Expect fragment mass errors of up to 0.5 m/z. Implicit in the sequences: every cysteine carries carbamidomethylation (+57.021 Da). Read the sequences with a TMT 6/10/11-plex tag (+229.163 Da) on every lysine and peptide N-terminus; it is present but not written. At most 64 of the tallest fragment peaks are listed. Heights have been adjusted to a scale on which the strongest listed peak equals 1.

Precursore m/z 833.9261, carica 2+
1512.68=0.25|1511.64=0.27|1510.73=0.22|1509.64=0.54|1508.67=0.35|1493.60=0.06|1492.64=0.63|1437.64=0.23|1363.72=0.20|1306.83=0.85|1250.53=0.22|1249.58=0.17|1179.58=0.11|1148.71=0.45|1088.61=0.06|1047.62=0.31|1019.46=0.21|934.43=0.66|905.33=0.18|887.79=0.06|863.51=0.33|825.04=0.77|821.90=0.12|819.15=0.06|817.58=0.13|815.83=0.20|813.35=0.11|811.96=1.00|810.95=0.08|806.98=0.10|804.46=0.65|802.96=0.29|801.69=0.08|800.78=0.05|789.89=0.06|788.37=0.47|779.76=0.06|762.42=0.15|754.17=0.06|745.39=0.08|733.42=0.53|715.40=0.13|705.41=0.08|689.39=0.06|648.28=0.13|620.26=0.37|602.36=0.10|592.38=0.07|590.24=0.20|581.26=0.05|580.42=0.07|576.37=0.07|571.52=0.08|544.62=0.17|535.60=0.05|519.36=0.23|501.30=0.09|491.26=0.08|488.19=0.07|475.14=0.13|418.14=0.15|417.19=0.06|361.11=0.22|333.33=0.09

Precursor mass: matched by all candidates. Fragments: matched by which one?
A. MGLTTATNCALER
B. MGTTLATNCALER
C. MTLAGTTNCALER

Option B.

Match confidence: secure, 99%
Annotation: a1 (333.33), b1 (361.11), y3 (417.19), b2 (418.14), y4 (488.19), a3 (491.26), b3-H2O (501.30), b3 (519.36), a4 (592.38), b4-H2O (602.36), b4 (620.26), y5 (648.28), a5 (705.41), b5-H2O (715.40), b5 (733.42), y6-NH3 (745.39), y6 (762.42), b6 (804.46), prec-H2O++ (825.04), y7 (863.51), b7 (905.33), y8 (934.43), b8 (1019.46), y9 (1047.62), y10 (1148.71), b9 (1179.58), y11 (1249.58), b10 (1250.53), y12 (1306.83), b11 (1363.72), b12 (1492.64), b12 isotope (1493.60)